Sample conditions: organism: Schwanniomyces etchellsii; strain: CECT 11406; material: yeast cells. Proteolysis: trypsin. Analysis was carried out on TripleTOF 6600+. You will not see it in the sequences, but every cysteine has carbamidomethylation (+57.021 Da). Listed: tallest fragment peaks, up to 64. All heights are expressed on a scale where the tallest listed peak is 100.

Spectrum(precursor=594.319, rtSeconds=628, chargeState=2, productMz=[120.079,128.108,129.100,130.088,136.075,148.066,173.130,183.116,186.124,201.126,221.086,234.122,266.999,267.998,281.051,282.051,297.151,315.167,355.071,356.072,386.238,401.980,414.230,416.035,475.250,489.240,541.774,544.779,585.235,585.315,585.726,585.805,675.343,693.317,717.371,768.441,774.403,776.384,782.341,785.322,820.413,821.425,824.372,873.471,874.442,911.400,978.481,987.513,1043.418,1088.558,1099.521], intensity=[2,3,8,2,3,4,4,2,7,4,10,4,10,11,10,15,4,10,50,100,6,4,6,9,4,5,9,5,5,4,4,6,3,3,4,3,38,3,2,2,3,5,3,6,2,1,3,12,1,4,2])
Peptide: VTNVGELSGSPK (firm)
Theoretical neutral mass: 1186.6194 Da; Share of listed intensity explained: 28%; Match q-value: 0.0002
Ions assigned: 130.088 [y1-NH3], 173.130 [a2], 183.116 [b2-H2O], 201.126 [b2], 297.151 [b3-H2O], 315.167 [b3], 386.238 [a4], 414.230 [b4], 475.250 [y5], 544.779 [y11(2+)], 585.315 [precursor-H2O(2+)], 585.805 [precursor-NH3(2+)], 717.371 [y7], 774.403 [y8], 873.471 [y9], 987.513 [y10], 1088.558 [y11]